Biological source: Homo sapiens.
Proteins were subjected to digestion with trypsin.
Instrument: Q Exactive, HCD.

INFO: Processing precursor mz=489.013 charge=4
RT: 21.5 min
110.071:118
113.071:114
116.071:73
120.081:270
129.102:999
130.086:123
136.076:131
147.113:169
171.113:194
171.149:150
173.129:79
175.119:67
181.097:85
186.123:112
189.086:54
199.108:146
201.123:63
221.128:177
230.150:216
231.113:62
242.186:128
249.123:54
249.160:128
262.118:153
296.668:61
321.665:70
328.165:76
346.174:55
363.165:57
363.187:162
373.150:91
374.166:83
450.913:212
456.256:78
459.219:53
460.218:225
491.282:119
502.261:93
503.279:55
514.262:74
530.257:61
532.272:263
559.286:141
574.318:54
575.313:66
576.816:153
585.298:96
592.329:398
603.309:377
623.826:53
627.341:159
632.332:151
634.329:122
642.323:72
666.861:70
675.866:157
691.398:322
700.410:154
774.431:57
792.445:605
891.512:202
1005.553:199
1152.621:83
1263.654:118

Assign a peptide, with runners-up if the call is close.
1. TKSTGGAPTFNVTVTKTDK 99%

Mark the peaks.
y1+ 147.113, y3+ 363.187, y4+ 491.282, y5+ 592.329, y5++ 296.668, y6+ 691.398, y7+ 792.445, y8+ 891.512, y9+ 1005.553, y9++ 503.279, y10+ 1152.621, y10++ 576.816, y11++ 627.341, y12++ 675.866, y12+++ 450.913, b2+ 230.150, b6+ 532.272, b7+ 603.309, y1-H2O+ 129.102, y1-NH3+ 130.086, y5-H2O+ 574.318, y7-H2O+ 774.431, y12-H2O++ 666.861, b6-H2O+ 514.262, b7-H2O+ 585.298, a7+ 575.313, internal PT-CO 171.113, internal VT-CO 173.129, internal PT-H2O 181.097, internal ST 189.086, internal PT 199.108, internal VT 201.123, internal TF-CO 221.128, internal TF-H2O 231.113, internal TF 249.123, internal FN 262.118, internal PTF-H2O 328.165, internal PTF 346.174, internal TFN 363.165, internal PTFN 460.218, internal PTFNV 559.286, immonium F 120.081

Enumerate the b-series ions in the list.
b2, b6 and b7.

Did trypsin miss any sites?
The peptide has 2, after K2 and K16.

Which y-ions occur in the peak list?
y1, y3, y4, y5, y6, y7, y8, y9, y10, y11 and y12.

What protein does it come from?
Profilin-1 (PFN1, P07737), residues 90 to 108.